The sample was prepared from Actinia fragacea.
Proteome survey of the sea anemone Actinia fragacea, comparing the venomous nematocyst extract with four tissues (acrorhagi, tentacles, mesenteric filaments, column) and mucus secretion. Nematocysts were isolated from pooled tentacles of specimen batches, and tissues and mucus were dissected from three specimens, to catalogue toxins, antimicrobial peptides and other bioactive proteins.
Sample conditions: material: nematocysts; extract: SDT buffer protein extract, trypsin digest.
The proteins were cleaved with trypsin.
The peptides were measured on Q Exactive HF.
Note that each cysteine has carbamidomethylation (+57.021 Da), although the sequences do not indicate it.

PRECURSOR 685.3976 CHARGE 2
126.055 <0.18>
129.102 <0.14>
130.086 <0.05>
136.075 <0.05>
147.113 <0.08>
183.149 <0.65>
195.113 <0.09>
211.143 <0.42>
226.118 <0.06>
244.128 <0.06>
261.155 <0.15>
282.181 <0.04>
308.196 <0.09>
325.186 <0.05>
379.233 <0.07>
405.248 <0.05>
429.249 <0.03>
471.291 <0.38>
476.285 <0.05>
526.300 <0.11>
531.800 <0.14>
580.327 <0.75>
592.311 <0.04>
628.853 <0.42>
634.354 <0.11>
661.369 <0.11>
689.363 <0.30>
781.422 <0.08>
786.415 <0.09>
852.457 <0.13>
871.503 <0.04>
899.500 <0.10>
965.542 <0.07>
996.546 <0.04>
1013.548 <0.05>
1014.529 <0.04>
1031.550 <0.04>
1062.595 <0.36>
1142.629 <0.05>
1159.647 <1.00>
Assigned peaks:
y1-18	129.102
y1-17	130.086
immonium Y	136.075
y1	147.113
a2	183.149
int(PP)	195.113
b2	211.143
y2-17	244.128
y2	261.155
int(PLA)	282.181
b3	308.196
int(PLN)	325.186
int(PPLA)	379.233
b4	405.248
int(PLAF)	429.249
y4	471.291
int(PPPLA)	476.285
int(PPLAF)	526.300
y9^2	531.800
y10^2	580.327
int(PLAFY)	592.311
y11^2	628.853
y5	634.354
int(PPLAFY)	689.363
y6	781.422
y7	852.457
a8	871.503
b8	899.500
y8	965.542
b9	996.546
y9	1062.595
y10-17	1142.629
y10	1159.647
Call: LPPPLAFYPLNK (prob. 0.99)
Mods: none; Elemental formula: C69H104N14O15; Calculated mass: 1368.7806 Da; Error: +0.1 ppm; Bond coverage: 11 of 11; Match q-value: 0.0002; Protein match: Uncharacterized protein LOC116289639 (LOC116289639, A0A6P8HA47); Observed mass: 1368.781 Da; Order taken from the database: none